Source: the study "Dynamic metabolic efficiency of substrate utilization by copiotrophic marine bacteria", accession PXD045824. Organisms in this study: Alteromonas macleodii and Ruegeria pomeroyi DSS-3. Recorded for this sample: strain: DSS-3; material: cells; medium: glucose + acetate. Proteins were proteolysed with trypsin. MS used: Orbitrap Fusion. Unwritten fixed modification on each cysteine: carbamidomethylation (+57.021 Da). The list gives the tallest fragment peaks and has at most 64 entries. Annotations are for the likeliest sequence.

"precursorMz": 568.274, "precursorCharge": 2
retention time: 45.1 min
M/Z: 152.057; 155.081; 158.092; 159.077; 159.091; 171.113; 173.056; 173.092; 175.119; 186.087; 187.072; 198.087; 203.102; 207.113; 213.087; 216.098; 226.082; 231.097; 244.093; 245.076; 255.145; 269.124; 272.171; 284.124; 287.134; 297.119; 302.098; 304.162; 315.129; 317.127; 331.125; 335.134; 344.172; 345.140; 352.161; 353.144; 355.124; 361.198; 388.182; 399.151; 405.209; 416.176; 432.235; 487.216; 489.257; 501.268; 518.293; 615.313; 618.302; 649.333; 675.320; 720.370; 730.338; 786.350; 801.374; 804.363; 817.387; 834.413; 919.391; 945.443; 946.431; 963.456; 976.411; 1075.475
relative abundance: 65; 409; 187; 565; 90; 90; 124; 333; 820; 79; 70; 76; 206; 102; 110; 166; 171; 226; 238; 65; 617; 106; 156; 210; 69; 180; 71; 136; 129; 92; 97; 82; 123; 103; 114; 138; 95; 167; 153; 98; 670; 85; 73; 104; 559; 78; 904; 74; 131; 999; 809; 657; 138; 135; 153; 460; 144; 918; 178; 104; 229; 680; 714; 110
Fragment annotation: y(1) (175.119), y(2) (304.162), y(3) (405.209), y(4) (518.293), y(5) (649.333), y(6) (720.370), y(7) (834.413), y(8) (963.456), b(2) (173.092), b(4) (416.176), b(5) (487.216), y(1)-17 (158.092), y(2)-17 (287.134), y(3)-17 (388.182), y(4)-17 (501.268), y(7)-17 (817.387), y(8)-18 (945.443), y(8)-17 (946.431), b(2)-18 (155.081), b(3)-18 (284.124), b(4)-17 (399.151), internal-NA (186.087), internal-TE-28 (203.102), internal-TE-18 (213.087), internal-EN-18 (226.082), internal-TE (231.097), internal-EN (244.093), internal-ENA-18 (297.119), internal-ENA (315.129), internal-NAM (317.127), internal-TEN (345.140)
Interpretation: ATENAMITER, near certain
Elemental formula: C45H78N14O18S | Share of listed intensity explained: 59% | Bond coverage: 8 of 9 | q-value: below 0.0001 | From protein: Mycothiol-dependent maleylpyruvate isomerase metal-binding domain-containing protein (SPO0581, Q5LVW4) | Protein positions: 79-88
Another precursor seems to contribute: SAGDEGEGAWR [z=2] - b(2) (159.077), b(3) (216.098), b(4) (331.125), y(2) (361.198), y(3) (432.235), y(4) (489.257), y(5) (618.302), y(6) (675.320), y(7) (804.363), y(8) (919.391), y(9) (976.411)